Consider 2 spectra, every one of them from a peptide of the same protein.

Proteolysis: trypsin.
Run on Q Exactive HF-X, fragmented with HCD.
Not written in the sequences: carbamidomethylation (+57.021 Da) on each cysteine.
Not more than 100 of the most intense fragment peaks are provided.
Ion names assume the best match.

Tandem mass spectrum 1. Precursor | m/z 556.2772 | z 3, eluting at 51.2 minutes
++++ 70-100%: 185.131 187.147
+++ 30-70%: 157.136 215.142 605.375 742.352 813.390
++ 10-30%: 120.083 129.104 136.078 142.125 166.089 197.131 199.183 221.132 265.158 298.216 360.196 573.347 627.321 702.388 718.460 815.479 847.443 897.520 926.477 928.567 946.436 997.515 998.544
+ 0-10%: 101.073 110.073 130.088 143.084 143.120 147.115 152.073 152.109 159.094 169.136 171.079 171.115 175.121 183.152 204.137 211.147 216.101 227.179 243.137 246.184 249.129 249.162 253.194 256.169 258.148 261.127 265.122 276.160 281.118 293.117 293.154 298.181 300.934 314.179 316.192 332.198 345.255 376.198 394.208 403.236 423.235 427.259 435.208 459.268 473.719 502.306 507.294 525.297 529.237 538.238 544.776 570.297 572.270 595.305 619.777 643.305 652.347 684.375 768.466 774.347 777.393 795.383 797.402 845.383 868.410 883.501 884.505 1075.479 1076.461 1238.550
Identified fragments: 175.121 [y1]; 435.208 [y3]; 572.270 [y4]; 643.305 [y5]; 774.347 [y6]; 845.383 [y7]; 946.436 [y8]; 473.719 [y8²⁺]; 1075.479 [y9]; 538.238 [y9²⁺]; 1238.550 [y10]; 619.777 [y10²⁺]; 215.142 [b2]; 316.192 [b3]; 529.237 [y9-H2O²⁺]; 197.131 [b2-H2O]; 298.181 [b3-H2O]; 187.147 [a2]; 110.073 [Imm-H]; 136.078 [Imm-Y]
Best hit: TLTIYETAMAHMER
Confidence: almost certain
Lower-ranked matches: none found

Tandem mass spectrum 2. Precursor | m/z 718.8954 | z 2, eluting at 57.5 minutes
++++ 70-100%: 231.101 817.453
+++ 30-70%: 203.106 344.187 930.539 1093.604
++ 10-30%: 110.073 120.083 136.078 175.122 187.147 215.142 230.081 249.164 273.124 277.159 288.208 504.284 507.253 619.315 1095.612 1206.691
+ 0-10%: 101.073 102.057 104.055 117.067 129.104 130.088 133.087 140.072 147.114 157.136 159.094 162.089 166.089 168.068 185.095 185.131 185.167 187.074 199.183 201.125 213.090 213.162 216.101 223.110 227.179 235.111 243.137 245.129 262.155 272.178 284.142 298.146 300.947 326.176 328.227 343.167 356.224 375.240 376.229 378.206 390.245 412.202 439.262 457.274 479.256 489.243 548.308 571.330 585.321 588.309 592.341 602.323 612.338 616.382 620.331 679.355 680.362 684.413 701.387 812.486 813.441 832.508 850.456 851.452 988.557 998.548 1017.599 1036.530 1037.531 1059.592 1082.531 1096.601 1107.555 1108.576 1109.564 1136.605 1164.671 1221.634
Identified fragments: 175.122 [y1]; 262.155 [y2]; 375.240 [y3]; 504.284 [y4]; 619.315 [y5]; 817.453 [y7]; 930.539 [y8]; 1093.604 [y9]; 1206.691 [y10]; 231.101 [b2]; 344.187 [b3]; 507.253 [b4]; 245.129 [y2-NH3]; 213.090 [b2-H2O]; 326.176 [b3-H2O]; 489.243 [b4-H2O]; 602.323 [b5-H2O]; 203.106 [a2]; 479.256 [a4]; 185.167 [int(LV-CO)]; 201.125 [int(IS)]; 213.162 [int(LV)]; 215.142 [int(EL-CO)]; 243.137 [int(EL)]; 249.164 [int(LY-CO)]; 277.159 [int(LY)]; 376.229 [int(YLV)]; 390.245 [int(LYL)]; 102.057 [Imm-E]; 136.078 [Imm-Y]
Best hit: TELYLVVDEISR
Confidence: almost certain
Lower-ranked matches: none found
Looks chimeric with: NDLPWQLPADLR [z=2] - 230.081 [b2]; 288.208 [y2]; 343.167 [b3]; 571.330 [y5]; 684.413 [y6]; 1095.612 [y9]

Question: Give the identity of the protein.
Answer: Glutamyl-tRNA reductase (hemA, A0A1D2KTM0, Brochothrix thermosphacta).

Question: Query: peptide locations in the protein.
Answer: TELYLVVDEISR (53-64), TLTIYETAMAHMER (349-362).

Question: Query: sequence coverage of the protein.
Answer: Residue count: 26 covered of 430 total (6%).